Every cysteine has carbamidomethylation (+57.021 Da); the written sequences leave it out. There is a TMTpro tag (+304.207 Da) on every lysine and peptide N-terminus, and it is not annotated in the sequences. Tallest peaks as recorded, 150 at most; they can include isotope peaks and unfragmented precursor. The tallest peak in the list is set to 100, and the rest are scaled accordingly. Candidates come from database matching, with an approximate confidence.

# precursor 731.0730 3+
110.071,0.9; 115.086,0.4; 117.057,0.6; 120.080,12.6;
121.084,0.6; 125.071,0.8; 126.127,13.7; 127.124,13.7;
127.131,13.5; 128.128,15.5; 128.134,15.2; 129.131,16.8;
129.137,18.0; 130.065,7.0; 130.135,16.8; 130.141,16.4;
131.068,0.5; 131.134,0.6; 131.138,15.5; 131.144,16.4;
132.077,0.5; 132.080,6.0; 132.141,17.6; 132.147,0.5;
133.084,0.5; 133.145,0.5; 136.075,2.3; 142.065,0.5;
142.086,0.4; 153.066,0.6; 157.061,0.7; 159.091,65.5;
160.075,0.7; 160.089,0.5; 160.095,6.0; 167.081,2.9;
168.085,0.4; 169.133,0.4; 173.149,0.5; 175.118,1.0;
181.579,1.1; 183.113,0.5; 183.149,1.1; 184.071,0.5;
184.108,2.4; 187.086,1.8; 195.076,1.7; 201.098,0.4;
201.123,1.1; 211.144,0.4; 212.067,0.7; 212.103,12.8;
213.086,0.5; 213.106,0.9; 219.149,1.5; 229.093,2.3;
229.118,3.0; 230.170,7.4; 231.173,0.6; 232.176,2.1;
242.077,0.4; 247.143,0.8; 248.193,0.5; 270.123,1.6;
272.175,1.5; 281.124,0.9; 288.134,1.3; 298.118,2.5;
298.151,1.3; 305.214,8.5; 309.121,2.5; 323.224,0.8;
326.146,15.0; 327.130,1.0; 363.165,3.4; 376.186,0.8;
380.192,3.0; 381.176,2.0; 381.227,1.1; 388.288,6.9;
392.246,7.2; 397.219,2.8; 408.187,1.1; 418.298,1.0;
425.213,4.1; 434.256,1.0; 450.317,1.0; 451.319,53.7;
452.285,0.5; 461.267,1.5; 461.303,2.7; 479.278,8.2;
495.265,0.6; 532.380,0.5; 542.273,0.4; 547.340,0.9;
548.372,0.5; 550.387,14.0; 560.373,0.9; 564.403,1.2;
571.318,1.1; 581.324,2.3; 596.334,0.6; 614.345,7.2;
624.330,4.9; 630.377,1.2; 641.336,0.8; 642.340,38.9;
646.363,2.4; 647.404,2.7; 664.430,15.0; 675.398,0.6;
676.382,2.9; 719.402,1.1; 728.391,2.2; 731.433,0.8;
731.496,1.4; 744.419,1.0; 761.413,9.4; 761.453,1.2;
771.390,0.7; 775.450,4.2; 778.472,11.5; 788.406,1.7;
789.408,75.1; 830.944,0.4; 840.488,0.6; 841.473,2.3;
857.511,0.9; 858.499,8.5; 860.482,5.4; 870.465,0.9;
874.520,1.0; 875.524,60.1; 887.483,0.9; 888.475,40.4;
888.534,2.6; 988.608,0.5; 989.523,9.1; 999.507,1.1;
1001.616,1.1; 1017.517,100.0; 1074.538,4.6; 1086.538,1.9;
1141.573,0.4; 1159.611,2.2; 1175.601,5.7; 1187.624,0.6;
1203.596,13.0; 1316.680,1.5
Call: SSYFVEWIPNNVK
Posterior probability: 99%
Next best: -
Modified residues: only the fixed ones
Formula: C91[13C]14H157N19[15N]4O27
Calculated monoisotopic mass: 2190.1970 Da
Precursor error: +0.1 ppm
Intensity explained: 86%
Cleavages seen: 12 of 12
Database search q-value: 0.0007
Precursor neutral mass: 2190.197 Da
Termini: one end was not made by the enzyme
Order not fixed by the main ion series: none
Labelled peaks: F immonium at 120.080; F immonium isotope at 121.084; reporter ion at 126.127; reporter ion at 127.124; reporter ion at 127.131; reporter ion at 128.128; reporter ion at 128.134; reporter ion at 129.131; reporter ion at 129.137; reporter ion at 130.135; reporter ion at 130.141; reporter ion at 131.134; reporter ion at 131.138; reporter ion at 131.144; reporter ion at 132.141; reporter ion at 132.147; reporter ion at 133.145; Y immonium at 136.075; W immonium at 159.091; W immonium isotope at 160.095; int(IP-CO) at 183.149; int(PN-CO) at 184.108; int(NN-CO) at 201.098; int(VE-CO) at 201.123; int(IP) at 211.144; int(PN) at 212.103; int(PN) isotope at 213.106; int(FV-CO) at 219.149; int(NN) at 229.093; int(VE) at 229.118; int(FV) at 247.143; tag ion at 305.214; int(PNN) at 326.146; int(FVE) at 376.186; y4-NH3 2+ at 381.227; b1 at 392.246; int(PNNV) at 425.213; y1 at 451.319; b2-H2O at 461.267; b2 at 479.278; y2-H2O at 532.380; y2 at 550.387; a3 at 614.345; b3-H2O at 624.330; b3 at 642.340; y3-NH3 at 647.404; y3 at 664.430; a4 at 761.413; y4-NH3 at 761.453; y4 at 778.472; b4 at 789.408; y5-NH3 at 858.499; a5 at 860.482; b5-H2O at 870.465; y5 at 875.524; b5 at 888.475; y6 at 988.608; a6 at 989.523; b6-H2O at 999.507; b6 at 1017.517; a7 at 1175.601; b7 at 1203.596; b8 at 1316.680

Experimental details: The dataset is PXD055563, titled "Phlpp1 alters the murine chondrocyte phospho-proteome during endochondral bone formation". Source species: Mus musculus. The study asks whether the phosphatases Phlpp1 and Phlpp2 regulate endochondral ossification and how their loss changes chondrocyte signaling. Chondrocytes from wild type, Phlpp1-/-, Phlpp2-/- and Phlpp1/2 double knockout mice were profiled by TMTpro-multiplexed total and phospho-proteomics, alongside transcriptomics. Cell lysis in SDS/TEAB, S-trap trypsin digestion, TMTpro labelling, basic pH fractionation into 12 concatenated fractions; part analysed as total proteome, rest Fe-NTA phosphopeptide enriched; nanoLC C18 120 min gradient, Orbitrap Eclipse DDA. Conditions of this sample: material: chondrocytes; extract: total protein (unenriched); fraction: 03. Protease: trypsin.